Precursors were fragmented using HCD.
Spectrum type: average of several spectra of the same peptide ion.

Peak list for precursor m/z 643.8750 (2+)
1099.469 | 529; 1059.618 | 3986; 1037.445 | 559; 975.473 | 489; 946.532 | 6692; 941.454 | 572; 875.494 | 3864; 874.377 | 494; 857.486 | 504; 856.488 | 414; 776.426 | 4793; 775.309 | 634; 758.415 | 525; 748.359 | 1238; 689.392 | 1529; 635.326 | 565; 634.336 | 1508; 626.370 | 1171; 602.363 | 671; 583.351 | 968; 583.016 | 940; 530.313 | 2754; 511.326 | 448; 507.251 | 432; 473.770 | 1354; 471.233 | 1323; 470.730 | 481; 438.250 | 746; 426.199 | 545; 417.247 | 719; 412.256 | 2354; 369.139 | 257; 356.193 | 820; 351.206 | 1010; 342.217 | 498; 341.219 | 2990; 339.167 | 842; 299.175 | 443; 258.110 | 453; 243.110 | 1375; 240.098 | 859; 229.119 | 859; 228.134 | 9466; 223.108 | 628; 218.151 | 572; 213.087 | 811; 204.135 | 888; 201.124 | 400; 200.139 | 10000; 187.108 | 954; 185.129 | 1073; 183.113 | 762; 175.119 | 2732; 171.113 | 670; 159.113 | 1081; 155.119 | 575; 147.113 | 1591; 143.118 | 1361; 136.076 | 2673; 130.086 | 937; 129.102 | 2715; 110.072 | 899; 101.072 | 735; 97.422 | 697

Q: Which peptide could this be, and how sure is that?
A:
* NIIAVSSGKGGVGK 0.99

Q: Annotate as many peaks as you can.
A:
200.14	a2
228.13	b2
946.53	y11
776.43	y9
1059.62	y12
875.49	y10
341.22	b3
530.31	y12 2+
129.10	y1-H2O
412.26	b4
147.11	y1
689.39	y8
143.12	int. AV-CO
473.77	y11 2+
185.13	int. IA
187.11	y2-NH3
130.09	y1-NH3
204.14	y2
438.25	y10 2+
417.25	y5
602.36	y7
171.11	int. AV
758.42	y9-H2O
857.49	y10-H2O
342.22	y4-H2O
511.33	b5

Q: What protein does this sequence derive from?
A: Iron-sulfur cluster carrier protein (mrp, P0AF08), residues 108 to 121.

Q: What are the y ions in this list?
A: y1, y2, y5, y7, y8, y9, y10, y11 and y12.

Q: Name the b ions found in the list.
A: b2, b3, b4 and b5.

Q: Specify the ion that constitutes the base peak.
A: mz=200.139; ion=a2; description=the first 2 residues (NI), charge 1+, minus CO